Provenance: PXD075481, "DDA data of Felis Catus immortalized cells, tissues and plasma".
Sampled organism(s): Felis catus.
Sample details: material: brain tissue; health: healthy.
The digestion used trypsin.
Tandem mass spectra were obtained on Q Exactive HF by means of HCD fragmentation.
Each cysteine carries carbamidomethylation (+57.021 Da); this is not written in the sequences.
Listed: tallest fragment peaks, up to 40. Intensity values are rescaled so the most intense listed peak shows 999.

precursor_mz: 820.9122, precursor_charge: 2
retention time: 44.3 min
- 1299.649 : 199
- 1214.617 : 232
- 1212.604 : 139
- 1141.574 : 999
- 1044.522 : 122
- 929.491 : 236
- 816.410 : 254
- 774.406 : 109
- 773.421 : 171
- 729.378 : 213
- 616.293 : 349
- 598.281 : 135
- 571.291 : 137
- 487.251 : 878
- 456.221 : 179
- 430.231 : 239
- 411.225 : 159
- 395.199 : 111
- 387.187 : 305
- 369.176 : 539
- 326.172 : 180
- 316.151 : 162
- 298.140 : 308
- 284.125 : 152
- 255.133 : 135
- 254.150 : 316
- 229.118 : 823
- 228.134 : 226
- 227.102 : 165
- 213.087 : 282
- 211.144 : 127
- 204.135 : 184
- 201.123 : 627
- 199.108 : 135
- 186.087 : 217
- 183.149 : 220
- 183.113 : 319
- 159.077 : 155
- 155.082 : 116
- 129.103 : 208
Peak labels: y2 at 204.14, y4 at 430.23, y5 at 487.25, y6 at 616.29, y7 at 729.38, y8 at 816.41, y9 at 929.49, y10 at 1044.52, y11 at 1141.57, y11++ at 571.29, y12 at 1212.60, y13 at 1299.65, b2 at 229.12, y1-H2O at 129.10, y3-NH3 at 316.15, y6-H2O at 598.28, b4-H2O at 411.23, a2 at 201.12, internal-GP at 155.08, internal-SA at 159.08, internal-PE-CO at 199.11, internal-PD at 213.09, internal-PE at 227.10, internal-APD at 284.13, internal-PDL at 326.17, internal-DISA at 387.19
Proposed peptide: IDISAPDLSLEGPEGK - 99%
Mods: none; Formula: C71H117N17O27; Mass error: -12.6 ppm; Bonds covered: 12 of 15; Protein: AHNAK nucleoprotein (AHNAK, A0ABI8ARF9); Location: 955-970; Order taken from the database: I1-D2, P13-E14, G15-K16